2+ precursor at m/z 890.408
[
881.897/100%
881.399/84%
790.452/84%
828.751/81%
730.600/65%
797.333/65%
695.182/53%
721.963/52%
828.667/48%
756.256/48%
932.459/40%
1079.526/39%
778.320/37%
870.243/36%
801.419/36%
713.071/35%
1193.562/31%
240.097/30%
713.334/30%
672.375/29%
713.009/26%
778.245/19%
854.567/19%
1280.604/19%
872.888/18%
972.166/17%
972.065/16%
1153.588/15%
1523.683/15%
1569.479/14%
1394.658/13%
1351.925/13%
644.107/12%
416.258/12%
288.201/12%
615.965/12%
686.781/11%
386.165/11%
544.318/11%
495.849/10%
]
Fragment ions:
240.097	b2-NH3
288.201	y2
386.165	b3
416.258	y3
544.318	y4
672.375	y5
801.419	y6
881.399	precursor-H2O(2+)
881.897	precursor-NH3(2+)
932.459	y7
1079.526	y8
1193.562	y9
1280.604	y10
1523.683	y12
ID: QQENSNFMEQQQIR
Reliability: very strong, 99%
Not ruled out: none
Modifications: none; Formula: C72H114N24O27S; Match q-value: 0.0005; Precursor neutral mass: 1778.801 Da

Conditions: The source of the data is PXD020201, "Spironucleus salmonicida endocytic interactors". Sample organism: Spironucleus salmonicida. Sample conditions: extract: native anti-HA co-immunoprecipitation eluate. Digestion of the proteins employed trypsin. Note that the instrument was Orbitrap Fusion Lumos.